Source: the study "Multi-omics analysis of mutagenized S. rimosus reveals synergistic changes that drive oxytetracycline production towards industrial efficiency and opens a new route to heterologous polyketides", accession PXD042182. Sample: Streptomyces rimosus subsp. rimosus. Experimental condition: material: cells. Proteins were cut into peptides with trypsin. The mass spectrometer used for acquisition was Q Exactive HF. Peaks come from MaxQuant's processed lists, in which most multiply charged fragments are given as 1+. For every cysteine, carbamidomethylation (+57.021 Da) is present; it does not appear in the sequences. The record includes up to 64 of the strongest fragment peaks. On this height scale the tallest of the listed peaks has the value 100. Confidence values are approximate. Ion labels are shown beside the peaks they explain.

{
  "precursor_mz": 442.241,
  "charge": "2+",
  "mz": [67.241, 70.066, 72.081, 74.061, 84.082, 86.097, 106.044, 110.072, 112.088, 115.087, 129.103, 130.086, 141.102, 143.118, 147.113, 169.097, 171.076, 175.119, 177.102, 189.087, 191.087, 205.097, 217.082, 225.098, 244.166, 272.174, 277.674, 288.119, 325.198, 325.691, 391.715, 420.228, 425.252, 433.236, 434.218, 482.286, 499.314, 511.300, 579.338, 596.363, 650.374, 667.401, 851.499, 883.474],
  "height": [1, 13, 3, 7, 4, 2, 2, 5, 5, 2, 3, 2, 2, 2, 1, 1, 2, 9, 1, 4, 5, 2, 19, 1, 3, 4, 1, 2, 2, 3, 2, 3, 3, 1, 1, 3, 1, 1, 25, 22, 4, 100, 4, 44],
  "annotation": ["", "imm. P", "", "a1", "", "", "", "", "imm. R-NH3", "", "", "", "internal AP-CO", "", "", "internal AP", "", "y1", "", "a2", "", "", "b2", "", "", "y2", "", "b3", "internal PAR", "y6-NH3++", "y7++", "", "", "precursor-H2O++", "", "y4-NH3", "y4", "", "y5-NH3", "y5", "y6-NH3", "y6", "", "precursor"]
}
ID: TDAPARPR
Certainty: almost certain
Elemental formula: C36H62N14O12 | Calculated mass: 882.4672 Da | Share of listed intensity explained: 82% | Bonds covered: 6 of 7 | Observed mass: 882.467 Da | Order taken from the database: A5-R6